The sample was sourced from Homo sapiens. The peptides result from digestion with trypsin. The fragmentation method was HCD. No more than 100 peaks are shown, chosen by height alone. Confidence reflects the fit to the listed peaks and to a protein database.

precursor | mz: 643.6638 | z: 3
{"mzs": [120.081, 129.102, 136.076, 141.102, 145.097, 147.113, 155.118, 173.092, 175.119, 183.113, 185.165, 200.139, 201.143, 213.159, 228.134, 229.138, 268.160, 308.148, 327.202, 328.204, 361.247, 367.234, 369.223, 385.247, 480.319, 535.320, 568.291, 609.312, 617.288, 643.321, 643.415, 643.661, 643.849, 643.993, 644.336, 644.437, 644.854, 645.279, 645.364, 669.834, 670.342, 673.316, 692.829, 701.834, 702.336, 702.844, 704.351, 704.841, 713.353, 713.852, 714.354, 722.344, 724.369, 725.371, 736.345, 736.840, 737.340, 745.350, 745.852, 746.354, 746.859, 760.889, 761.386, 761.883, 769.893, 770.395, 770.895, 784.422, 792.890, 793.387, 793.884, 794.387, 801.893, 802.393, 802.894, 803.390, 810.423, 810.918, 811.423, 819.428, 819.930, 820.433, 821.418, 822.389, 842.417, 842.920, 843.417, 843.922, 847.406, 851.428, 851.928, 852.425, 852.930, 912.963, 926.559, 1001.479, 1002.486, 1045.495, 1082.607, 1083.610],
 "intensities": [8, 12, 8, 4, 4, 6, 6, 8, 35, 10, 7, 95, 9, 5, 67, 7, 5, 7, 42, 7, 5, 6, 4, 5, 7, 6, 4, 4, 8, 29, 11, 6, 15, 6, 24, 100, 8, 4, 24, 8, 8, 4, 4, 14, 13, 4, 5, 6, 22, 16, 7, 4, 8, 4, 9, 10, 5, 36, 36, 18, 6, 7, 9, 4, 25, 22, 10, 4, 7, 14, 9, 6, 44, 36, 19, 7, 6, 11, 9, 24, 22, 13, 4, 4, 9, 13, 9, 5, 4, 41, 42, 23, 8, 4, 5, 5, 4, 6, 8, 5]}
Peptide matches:
- NIVLSGGSTM[Oxidation]FRDFGRR (prob. 0.99)
Modified residues: oxidation on M10
Matched intensity: 67%
Bonds covered: 6 of 16
Protein: Actin-related protein 3 (ACTR3, P61158)
Species: Homo sapiens
Fragment matches:
200.139: a2
228.134: b2
801.893: y14++
327.202: b3
851.928: y15++ M+1
851.428: y15++
745.350: y13++
802.393: y14++ M+1
745.852: y13++ M+1
175.119: y1
769.893: y14-CH4SO++
819.428: y15-CH4SO++
852.425: y15++ M+2
713.353: y13-CH4SO++
819.930: y15-CH4SO++ M+1
770.395: y14-CH4SO++ M+1
802.894: y14++ M+2
746.354: y13++ M+2
713.852: y13-CH4SO++ M+1
793.387: y14-NH3++
701.834: y12++
702.336: y12++ M+1
820.433: y15-CH4SO++ M+2
842.920: y15-NH3++
770.895: y14-CH4SO++ M+2
736.840: y13-NH3++
842.417: y15-H2O++
201.143: a2 M+1
843.417: y15-NH3++ M+1
793.884: y14-NH3++ M+1
736.345: y13-H2O++
852.930: y15++ M+3
670.342: y12-CH4SO++ M+1
669.834: y12-CH4SO++
120.081: imm F
185.165: internal-IV-CO
328.204: b3 M+1
229.138: b2 M+1
714.354: y13-CH4SO++ M+2
803.390: y14++ M+3
792.890: y14-H2O++
746.859: y13++ M+3
643.661: prec+++
643.993: prec+++ M+1
794.387: y14-NH3++ M+2
737.340: y13-NH3++ M+1
213.159: internal-IV
268.160: y4++
843.922: y15-NH3++ M+2
692.829: y12-H2O++
702.844: y12++ M+2